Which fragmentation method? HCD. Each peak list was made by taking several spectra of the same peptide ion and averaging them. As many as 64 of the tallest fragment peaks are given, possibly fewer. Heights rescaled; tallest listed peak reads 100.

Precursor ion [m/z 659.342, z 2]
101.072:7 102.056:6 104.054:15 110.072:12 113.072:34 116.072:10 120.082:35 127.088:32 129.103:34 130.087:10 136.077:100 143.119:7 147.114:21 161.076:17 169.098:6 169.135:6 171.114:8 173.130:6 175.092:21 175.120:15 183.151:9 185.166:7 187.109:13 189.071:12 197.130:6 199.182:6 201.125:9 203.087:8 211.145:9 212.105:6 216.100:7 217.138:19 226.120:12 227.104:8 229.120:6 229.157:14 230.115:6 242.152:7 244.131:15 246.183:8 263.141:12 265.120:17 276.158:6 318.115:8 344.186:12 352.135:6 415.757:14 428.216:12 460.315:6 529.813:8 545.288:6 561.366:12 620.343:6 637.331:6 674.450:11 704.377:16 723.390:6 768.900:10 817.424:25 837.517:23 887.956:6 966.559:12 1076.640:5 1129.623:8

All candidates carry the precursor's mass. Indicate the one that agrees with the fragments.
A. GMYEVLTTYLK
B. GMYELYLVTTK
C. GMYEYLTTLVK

C, sequence GMYEYLTTLVK.

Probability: 99%
What each peak is: 102.056 E immonium, 104.054 M immonium, 129.103 y1-18, 130.087 y1-17, 136.077 Y immonium, 147.114 y1, 161.076 a2, 189.071 b2, 229.157 y2-17, 246.183 y2, 352.135 b3, 460.315 y4, 561.366 y5, 674.450 y6, 837.517 y7, 966.559 y8, 1129.623 y9